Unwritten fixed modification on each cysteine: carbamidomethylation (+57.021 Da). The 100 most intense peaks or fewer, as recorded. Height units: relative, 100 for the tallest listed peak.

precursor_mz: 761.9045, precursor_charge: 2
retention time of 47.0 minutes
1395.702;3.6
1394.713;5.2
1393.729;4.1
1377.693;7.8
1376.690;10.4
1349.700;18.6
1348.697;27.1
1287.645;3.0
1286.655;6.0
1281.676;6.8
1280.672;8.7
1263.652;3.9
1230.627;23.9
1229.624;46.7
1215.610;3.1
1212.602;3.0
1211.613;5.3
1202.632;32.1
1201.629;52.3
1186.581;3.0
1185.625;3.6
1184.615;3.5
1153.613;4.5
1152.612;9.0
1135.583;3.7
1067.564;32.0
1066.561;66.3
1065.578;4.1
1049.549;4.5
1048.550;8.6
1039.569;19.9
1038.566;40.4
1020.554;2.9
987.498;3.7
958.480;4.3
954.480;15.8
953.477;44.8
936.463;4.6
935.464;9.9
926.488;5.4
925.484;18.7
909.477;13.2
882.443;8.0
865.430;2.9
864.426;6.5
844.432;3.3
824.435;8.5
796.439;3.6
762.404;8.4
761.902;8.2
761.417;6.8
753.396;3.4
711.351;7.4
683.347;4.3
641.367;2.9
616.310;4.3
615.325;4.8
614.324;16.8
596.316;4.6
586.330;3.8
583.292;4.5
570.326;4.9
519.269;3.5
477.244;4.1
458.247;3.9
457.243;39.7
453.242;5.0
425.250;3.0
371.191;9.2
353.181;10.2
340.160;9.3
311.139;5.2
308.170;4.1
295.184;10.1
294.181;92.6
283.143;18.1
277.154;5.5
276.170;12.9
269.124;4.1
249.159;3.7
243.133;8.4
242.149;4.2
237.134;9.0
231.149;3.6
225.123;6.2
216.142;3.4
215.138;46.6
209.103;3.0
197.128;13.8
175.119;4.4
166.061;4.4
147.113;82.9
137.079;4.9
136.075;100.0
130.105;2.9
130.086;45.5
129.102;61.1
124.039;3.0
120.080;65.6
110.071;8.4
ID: EIQSRPGNALYFK
P(correct): 0.99
Calculated mass: 1521.7940 Da | Protein's organism: Homo sapiens | Observed mass: 1521.794 Da | Order taken from the database: E1-I2, P6-N8
Matched peaks: y1 147.113 | y2 294.181 | y3 457.243 | y4 570.326 | y5 641.367 | y8 909.477 | y9 1065.578 | y10 1152.612 | y11 1280.672 | b2 243.133 | b3 371.191 | b5 614.324 | b8 882.443 | b9 953.477 | b9++ 477.244 | b10 1066.561 | b11 1229.624 | b12 1376.690 | y1-H2O 129.102 | y1-NH3 130.086 | y2-H2O 276.170 | y2-NH3 277.154 | y10-NH3 1135.583 | y11-NH3 1263.652 | b2-H2O 225.123 | b3-H2O 353.181 | b5-H2O 596.316 | b8-H2O 864.426 | b9-H2O 935.464 | b10-H2O 1048.550 | b11-H2O 1211.613 | b11-NH3 1212.602 | a2 215.138 | a5 586.330 | a9 925.484 | a10 1038.566 | a11 1201.629 | a12 1348.697 | p-NH3++ 753.396 | p++ 761.902 | IQ internal 242.149 | PGN internal 269.124 | YF-CO internal 283.143 | YF internal 311.139 | PGNA internal 340.160 | PGNAL internal 453.242 | PGNALY internal 616.310 | Imm-F 120.080 | Imm-Y 136.075 | y1-H2O iso1 130.105 | Imm-Y iso1 137.079 | a2 iso1 216.142 | y2 iso1 295.184 | y3 iso1 458.247 | b5 iso1 615.325 | p++ iso1 762.404 | b8-H2O iso1 865.430 | a9 iso1 926.488 | b9-H2O iso1 936.463 | b9 iso1 954.480 | a10 iso1 1039.569 | b10-H2O iso1 1049.549 | b10 iso1 1067.564 | y10 iso1 1153.613 | a11 iso1 1202.632 | b11 iso1 1230.627 | y11 iso1 1281.676 | a12 iso1 1349.700 | b12 iso1 1377.693

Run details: The sample was sourced from Homo sapiens. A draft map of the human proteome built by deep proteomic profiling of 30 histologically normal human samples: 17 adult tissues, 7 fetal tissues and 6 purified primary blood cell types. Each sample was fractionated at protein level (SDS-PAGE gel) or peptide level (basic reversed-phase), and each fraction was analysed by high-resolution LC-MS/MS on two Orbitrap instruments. Sample conditions: clinical group: histologically normal; time: adult; material: rectum; extract: basic reversed-phase peptide fractionation; method: basic reversed-phase fractionation, LTQ Orbitrap Elite; fraction: 09. Enzyme used for proteolysis: trypsin. Fragmentation | HCD.